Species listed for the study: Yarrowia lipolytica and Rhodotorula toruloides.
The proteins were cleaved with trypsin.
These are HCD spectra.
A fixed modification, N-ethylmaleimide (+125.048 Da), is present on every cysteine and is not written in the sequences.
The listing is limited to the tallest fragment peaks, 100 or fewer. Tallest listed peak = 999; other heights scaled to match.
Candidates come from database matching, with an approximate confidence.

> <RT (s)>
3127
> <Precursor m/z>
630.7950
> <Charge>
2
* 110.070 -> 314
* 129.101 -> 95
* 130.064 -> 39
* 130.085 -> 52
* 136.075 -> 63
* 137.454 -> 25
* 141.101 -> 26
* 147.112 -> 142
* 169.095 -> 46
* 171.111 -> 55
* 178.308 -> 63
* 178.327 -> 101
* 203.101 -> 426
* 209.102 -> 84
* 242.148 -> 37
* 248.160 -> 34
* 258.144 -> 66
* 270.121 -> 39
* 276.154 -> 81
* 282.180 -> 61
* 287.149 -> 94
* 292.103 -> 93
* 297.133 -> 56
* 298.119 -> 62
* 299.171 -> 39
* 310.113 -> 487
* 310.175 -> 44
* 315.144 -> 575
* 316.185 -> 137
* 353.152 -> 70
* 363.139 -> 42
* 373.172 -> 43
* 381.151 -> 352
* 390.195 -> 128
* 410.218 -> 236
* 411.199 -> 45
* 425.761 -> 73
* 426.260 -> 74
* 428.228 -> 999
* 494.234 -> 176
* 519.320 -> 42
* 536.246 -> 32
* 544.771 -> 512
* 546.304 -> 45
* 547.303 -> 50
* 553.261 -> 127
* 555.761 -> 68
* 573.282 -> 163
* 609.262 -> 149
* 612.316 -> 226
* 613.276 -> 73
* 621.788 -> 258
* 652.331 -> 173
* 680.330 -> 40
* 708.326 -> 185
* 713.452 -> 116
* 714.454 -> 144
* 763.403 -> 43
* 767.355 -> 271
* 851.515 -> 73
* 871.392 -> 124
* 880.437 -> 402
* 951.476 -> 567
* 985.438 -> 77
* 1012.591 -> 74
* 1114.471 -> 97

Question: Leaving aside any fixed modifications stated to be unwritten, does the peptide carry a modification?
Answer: Nope.

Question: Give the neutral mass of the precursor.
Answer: Computed: 1259.575 Da. Method: (m/z − 1.00728) × 2.

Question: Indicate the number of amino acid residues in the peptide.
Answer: It contains 11 residues.

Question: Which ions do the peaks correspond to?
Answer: y1 147.112, y2 276.154, y3 390.195, y4 553.261, y5 652.331, y6 767.355, y7 880.437, y8 951.476, y9++ 544.771, y10++ 573.282, b3 310.113, b4 381.151, b5 494.234, b6 609.262, b7 708.326, b8 871.392, b9 985.438, b10 1114.471, y1-H2O 129.101, y1-NH3 130.085, y2-H2O 258.144, y3-NH3 373.172, b3-H2O 292.103, b4-H2O 363.139, a7 680.330, prec-H2O++ 621.788, int. HA 209.102, imm(H) 110.070, imm(Y) 136.075

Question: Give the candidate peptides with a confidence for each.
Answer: DGHAIDVYNEK [99%]